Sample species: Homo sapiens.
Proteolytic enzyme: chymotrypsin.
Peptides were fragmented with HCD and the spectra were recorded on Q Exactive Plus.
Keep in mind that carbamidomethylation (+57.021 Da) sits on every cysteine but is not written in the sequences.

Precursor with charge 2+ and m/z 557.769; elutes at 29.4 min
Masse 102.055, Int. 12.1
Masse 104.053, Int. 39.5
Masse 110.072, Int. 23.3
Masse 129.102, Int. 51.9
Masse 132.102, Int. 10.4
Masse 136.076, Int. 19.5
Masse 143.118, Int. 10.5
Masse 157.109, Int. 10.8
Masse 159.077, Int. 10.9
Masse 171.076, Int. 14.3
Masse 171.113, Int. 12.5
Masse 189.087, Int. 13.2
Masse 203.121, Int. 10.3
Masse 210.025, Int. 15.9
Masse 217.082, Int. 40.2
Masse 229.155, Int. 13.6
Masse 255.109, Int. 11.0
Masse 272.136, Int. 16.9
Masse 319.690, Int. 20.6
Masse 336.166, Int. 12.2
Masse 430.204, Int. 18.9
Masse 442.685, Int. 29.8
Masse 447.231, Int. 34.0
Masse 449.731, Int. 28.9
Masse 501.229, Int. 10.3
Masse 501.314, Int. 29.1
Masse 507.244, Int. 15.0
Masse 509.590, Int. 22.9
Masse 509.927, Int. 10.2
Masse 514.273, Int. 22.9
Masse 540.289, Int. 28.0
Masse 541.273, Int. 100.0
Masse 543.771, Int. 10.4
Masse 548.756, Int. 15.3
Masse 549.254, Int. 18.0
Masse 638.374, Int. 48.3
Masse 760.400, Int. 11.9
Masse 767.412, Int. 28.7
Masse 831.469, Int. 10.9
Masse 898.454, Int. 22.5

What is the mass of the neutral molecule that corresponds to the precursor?
Applying (m/z − 1.00728) × 2 yields 1113.523 Da.

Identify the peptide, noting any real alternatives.
TDMEHNRVL [0.99]

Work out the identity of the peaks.
132.102: y1, 501.314: y4, 638.374: y5, 319.690: y5 2+, 767.412: y6, 898.454: y7, 449.731: y7 2+, 507.244: y8 2+, 217.082: b2, 442.685: b7 2+, 189.087: a2, 549.254: parent-NH3 2+, 102.055: E immonium, 104.053: M immonium, 110.072: H immonium

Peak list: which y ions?
y1, y4, y5, y6, y7 and y8.

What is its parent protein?
Fatty acid synthase (FASN, P49327), residues 2376 to 2384.